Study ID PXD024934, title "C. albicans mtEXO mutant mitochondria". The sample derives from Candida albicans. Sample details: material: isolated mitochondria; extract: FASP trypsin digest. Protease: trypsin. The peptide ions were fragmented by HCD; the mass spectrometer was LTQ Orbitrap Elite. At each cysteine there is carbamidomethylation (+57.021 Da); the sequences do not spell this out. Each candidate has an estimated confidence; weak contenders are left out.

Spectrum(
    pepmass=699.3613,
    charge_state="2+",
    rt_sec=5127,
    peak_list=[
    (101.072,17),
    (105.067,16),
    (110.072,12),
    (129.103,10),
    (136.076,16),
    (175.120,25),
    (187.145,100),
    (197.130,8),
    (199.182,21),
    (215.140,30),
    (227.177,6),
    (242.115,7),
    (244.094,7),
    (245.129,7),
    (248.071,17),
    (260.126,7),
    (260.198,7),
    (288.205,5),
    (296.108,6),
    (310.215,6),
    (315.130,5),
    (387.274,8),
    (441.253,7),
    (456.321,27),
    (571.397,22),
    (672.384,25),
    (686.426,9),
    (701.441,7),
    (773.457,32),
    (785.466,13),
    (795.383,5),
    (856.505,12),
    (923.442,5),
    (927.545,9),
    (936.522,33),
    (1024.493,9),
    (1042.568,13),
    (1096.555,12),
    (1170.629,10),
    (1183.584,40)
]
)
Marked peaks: y1 (175.12); y2 (288.21); y3 (387.27); y5 (571.40); y6 (686.43); y7 (773.46); y8 (936.52); y9 (1096.56); y10 (1183.58); b2 (215.14); b2-H2O (197.13); a2 (187.15); int. SC (248.07); Imm-Y (136.08)
Candidate: TLSCYSDAIVLR
Estimated probability: 99%
Modified residues: only the fixed ones | Calculated mass: 1396.7021 Da | Error: +4.3 ppm | Explained intensity: 56% | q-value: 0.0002 | Neutral mass: 1396.708 Da | Order taken from the database: T1-L2, A8-I9
Probable co-eluting peptide: IIQDAAIGNVLNR, 2+, precursor 698.90. Ions: b2 (227.18); y6 (672.38); y7 (785.47); y8 (856.51); y9 (927.55); y10 (1042.57); y11 (1170.63)